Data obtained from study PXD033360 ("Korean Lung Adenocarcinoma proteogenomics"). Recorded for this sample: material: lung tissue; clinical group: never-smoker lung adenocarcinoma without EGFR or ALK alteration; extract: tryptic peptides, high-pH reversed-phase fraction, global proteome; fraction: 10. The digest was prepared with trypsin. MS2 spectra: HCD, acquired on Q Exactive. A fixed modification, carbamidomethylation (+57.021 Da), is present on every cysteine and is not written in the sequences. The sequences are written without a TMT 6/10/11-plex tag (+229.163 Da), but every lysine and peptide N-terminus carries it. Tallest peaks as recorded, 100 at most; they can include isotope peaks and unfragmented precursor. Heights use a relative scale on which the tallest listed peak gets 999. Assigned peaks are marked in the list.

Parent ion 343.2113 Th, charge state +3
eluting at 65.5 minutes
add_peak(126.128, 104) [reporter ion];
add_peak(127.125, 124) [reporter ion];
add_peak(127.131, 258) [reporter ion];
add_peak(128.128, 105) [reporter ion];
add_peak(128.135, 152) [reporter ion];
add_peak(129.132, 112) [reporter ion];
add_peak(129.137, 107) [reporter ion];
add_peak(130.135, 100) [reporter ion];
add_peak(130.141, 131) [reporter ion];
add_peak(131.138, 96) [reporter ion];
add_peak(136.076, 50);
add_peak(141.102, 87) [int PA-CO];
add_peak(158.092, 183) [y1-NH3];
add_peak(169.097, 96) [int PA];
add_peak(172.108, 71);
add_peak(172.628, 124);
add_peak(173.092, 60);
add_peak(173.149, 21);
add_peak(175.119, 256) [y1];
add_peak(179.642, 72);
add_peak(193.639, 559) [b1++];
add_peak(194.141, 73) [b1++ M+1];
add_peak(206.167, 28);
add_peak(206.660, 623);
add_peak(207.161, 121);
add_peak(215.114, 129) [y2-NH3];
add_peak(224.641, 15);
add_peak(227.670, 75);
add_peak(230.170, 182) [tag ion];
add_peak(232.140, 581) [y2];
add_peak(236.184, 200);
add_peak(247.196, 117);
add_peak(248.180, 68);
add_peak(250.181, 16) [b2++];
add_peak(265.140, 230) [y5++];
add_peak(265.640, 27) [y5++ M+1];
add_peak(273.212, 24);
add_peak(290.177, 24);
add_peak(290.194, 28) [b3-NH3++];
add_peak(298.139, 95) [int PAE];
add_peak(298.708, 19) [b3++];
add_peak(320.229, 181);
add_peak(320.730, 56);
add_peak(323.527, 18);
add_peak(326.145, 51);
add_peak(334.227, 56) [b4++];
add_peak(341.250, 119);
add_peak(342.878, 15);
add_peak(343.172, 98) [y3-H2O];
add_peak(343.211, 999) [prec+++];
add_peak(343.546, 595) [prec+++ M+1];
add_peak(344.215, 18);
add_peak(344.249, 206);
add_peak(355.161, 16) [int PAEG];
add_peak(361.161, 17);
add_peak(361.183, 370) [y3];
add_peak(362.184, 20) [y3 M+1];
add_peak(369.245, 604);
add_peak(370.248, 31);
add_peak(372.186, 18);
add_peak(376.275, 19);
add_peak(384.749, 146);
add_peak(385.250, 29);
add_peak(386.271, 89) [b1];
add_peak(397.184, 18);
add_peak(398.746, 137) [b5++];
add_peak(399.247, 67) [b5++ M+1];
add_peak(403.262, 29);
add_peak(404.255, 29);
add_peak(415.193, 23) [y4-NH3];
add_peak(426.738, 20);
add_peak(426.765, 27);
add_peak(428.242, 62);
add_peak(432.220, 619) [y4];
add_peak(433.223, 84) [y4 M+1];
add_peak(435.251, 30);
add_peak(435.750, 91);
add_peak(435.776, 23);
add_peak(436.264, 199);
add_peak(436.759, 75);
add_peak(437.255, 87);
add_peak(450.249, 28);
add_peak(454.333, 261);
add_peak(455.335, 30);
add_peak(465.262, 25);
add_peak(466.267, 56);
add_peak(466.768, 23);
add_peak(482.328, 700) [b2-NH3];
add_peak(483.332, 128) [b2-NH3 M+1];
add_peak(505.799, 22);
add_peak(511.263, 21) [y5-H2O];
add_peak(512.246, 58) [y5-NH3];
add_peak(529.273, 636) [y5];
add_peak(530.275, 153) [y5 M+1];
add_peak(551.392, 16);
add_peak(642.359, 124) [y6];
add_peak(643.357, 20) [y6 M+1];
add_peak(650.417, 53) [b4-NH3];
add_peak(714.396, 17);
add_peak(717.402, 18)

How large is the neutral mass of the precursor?
The neutral mass is 1026.612 Da, from (m/z − 1.00728) × 3.

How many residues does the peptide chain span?
Its length is 7 residues.

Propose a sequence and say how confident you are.
RIPAEGR (almost certain)

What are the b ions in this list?
b1, b2, b3, b4 and b5.

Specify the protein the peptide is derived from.
Glyoxylate reductase/hydroxypyruvate reductase (GRHPR, Q9UBQ7), residues 14 to 20.

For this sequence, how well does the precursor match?
The calculated value is m/z 343.2118, and the resulting error is -1.6 ppm.

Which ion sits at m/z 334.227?
The signal at m/z 334.227 corresponds to b4++, namely the first 4 residues (RIPA), charge 2+.